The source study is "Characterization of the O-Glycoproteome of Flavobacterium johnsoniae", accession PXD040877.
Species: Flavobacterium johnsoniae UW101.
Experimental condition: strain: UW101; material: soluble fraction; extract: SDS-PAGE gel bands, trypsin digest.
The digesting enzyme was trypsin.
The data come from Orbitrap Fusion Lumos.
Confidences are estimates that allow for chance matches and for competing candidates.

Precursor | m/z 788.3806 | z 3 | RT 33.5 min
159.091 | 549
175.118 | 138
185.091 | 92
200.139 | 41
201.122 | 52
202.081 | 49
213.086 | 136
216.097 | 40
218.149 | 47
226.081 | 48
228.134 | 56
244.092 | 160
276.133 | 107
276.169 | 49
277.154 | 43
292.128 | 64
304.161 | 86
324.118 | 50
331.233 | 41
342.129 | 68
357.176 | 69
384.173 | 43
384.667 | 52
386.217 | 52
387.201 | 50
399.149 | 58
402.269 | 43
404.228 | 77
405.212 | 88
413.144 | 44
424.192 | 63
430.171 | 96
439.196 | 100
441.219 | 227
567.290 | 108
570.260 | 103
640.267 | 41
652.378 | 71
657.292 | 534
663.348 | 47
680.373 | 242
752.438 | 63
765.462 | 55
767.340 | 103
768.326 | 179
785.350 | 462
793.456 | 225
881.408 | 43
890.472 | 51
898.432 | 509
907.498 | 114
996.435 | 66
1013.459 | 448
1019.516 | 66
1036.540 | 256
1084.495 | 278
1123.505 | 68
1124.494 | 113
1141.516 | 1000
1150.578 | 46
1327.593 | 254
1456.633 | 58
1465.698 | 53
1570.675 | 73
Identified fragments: 175.118: y1 +R; 304.161: y2 +E; 441.219: y3 +H; 570.260: y4 +E; 657.292: y5 +S; 785.350: y6 +Q; 898.432: y7 +L; 1013.459: y8 +D; 1084.495: y9 +A; 1141.516: y10 +G; 1327.593: y11 +W; 1456.633: y12 +E; 1570.675: y13 +N; 276.169: b2 +KF; 404.228: b3 +Q; 567.290: b4 +Y; 680.373: b5 +L; 793.456: b6 +I; 907.498: b7 +N; 1036.540: b8 +E; 1465.698: b12; 424.192: y3-17; 640.267: y5-17; 767.340: y6-18; 768.326: y6-17; 384.173: y6-18^2+; 384.667: y6-17^2+; 881.408: y7-17; 996.435: y8-17; 1123.505: y10-18; 1124.494: y10-17; 386.217: b3-18; 387.201: b3-17; 663.348: b5-17; 890.472: b7-17; 1019.516: b8-17; 652.378: a5; 765.462: a6; 200.139: int. IN-28; 216.097: int. QS; 226.081: int. NE-18; 228.134: int. IN; 244.092: int. NE; 276.133: int. FQ; 277.154: int. YL; 292.128: int. QY; 357.176: int. INE; 405.212: int. QYL; 430.171: int. NEW; 439.196: int. FQY; 159.091: W immonium
Match: KFQYLINEWGADLQSEHER (99%)
Mods: none | Molecular formula: C106H155N29O33 | Calculated monoisotopic mass: 2362.1342 Da | Error: -6.0 ppm | Matched intensity: 91% | Cleavages seen: 17 of 18 | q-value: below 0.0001 | From protein: Asparagine--tRNA ligase (asnC, A5FME6) | Location: 336-354 | Species: Flavobacterium johnsoniae | Residues whose order the peaks leave open: K1-F2